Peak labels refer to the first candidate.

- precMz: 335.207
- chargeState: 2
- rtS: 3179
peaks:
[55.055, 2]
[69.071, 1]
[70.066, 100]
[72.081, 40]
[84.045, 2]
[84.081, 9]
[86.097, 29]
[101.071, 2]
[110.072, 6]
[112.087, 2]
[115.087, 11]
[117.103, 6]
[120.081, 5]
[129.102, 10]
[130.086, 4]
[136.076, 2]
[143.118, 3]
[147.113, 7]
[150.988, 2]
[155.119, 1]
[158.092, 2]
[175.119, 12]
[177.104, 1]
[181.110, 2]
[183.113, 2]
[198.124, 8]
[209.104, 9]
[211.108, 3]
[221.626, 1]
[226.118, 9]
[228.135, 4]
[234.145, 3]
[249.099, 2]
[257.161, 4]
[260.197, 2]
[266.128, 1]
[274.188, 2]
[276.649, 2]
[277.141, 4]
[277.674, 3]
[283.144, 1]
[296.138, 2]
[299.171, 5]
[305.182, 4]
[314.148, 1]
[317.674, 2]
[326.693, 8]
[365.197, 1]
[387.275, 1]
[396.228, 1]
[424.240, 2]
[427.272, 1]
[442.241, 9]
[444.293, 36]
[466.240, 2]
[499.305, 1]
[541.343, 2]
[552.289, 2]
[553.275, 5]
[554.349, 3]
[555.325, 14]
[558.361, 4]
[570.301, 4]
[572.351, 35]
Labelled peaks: no assignments
Plausible peptides: no peptide assigned
Measured neutral mass: 668.399 Da

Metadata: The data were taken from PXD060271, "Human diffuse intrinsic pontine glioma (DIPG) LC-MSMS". Organism: Homo sapiens. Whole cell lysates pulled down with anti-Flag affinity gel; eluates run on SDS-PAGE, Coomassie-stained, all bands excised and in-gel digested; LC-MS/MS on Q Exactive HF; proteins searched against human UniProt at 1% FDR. The digesting enzyme was trypsin. Recorded with HCD fragmentation (instrument: Q Exactive HF).